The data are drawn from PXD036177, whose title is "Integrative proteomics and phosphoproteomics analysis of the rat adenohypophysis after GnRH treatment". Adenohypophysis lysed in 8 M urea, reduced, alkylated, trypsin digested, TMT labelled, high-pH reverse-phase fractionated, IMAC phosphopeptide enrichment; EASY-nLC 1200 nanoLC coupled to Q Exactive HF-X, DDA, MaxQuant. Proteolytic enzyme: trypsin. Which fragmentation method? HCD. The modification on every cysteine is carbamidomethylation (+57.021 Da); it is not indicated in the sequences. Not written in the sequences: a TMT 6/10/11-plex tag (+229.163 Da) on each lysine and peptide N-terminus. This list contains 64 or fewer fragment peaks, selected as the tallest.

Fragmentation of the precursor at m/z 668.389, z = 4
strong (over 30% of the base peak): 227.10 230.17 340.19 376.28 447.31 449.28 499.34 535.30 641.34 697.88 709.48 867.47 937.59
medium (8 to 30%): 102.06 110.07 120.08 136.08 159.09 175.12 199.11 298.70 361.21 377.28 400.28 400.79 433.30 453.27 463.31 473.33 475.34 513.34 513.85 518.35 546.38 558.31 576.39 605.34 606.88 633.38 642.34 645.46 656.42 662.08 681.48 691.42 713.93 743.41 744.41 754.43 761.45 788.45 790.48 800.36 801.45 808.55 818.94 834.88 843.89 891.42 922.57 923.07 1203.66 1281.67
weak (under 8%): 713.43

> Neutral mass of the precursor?
From (m/z − 1.00728) × 4 we get 2669.527 Da.

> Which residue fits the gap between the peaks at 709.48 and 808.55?
A gap of 99.07 fits valine (V), residue mass 99.07.

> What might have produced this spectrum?
GIVPIVEPEILPDGDHDLKR
Conf.: 99%

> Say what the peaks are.
102.06 is imm(E), 110.07 is imm(H), 175.12 is y(1), 199.11 is EP-CO internal, 227.10 is EP internal, 230.17 is cleaved tag, 340.19 is PEI internal, 449.28 is y(5)(2+), 453.27 is PEIL internal, 499.34 is b(3), 535.30 is y(7)(2+), 641.34 is y(9)(2+), 645.46 is y(3), 681.48 is a(5), 697.88 is y(10)(2+), 709.48 is b(5), 754.43 is y(11)(2+), 808.55 is b(6), 818.94 is y(12)(2+), 867.47 is y(13)(2+), 937.59 is b(7), 1281.67 is y(9)